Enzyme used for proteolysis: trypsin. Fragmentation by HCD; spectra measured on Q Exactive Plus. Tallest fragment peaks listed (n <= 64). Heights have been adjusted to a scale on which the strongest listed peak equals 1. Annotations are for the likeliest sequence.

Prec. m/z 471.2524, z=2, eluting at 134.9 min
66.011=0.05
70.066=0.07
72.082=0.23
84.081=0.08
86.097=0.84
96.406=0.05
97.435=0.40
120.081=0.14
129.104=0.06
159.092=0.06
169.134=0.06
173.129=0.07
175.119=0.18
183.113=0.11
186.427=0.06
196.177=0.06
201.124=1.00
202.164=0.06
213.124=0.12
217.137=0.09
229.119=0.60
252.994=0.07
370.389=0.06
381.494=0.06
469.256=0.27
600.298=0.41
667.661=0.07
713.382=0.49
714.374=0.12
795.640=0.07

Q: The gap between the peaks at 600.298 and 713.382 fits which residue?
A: gap=113.084; residue=leucine or isoleucine (L/I); residue mass=113.084

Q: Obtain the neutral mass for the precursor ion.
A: By the relation M = (m/z − 1.00728) × 2, M is 940.490 Da.

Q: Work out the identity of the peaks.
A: 175.119 -> y1+, 469.256 -> y3+, 600.298 -> y4+, 713.382 -> y5+, 229.119 -> b2+, 201.124 -> a2+, 86.097 -> immonium L/I, 120.081 -> immonium F

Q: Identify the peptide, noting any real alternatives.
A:
* DLLMFFR, probability 98%

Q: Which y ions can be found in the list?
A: y1, y3, y4 and y5.

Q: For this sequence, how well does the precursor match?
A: Error in ppm: +6.6 (calculated m/z 471.2493).

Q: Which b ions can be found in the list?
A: b2.

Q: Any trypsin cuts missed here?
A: It has none.